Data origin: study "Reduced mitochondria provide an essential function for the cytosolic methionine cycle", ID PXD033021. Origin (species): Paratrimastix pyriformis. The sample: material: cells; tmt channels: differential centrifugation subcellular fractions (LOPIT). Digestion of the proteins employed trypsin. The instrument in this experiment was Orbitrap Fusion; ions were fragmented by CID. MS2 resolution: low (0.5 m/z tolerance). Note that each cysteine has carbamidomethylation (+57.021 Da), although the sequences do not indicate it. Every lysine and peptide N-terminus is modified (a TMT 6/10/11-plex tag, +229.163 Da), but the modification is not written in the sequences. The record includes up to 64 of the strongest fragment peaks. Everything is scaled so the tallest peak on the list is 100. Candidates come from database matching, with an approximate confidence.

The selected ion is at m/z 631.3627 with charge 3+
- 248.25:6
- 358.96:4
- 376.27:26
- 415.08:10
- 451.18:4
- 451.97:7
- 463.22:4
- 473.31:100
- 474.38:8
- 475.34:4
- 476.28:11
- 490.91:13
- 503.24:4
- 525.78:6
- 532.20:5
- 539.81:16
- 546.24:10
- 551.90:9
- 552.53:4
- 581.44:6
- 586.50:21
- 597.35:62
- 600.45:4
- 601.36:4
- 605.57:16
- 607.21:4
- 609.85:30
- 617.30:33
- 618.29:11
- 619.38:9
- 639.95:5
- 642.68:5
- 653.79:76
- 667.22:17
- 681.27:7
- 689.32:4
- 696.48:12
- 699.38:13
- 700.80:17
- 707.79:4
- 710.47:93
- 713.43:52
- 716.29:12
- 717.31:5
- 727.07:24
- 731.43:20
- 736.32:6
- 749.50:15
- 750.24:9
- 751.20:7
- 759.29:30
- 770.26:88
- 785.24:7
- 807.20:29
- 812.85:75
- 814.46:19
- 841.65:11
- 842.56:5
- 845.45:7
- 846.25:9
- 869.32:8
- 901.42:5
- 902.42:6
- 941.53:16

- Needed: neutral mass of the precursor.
  Taking the proton mass 1.00728 off the m/z and then multiplying by 3 gives 1891.066 Da.

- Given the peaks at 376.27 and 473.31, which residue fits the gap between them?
  The separation is 97.04, consistent with proline (P) at residue mass 97.05.

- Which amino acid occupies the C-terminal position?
  Lysine, symbol K.

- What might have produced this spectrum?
  DSAPMPLHDLLPK, very high

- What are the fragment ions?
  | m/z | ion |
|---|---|
| 473.31 | y2 |
| 710.47 | b11++ |
| 653.79 | b10++ |
| 597.35 | b9++ |
| 713.43 | b5-H2O |
| 759.29 | b12++ |
| 376.27 | y1 |
| 586.50 | y3 |
| 731.43 | b5 |
| 814.46 | y5 |
| 941.53 | b7 |
| 539.81 | b8++ |
| 699.38 | y4 |
| 476.28 | y6++ |
| 415.08 | b6++ |
| 474.38 | y2 M+1 |
| 581.44 | y8++ |
| 503.24 | b3 |
| 600.45 | b4 |

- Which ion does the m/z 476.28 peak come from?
  The peak at m/z 476.28 is assigned to y6++, which represents the last 6 residues (HDLLPK), charge 2+.

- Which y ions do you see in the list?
  y1, y2, y3, y4, y5, y6 and y8.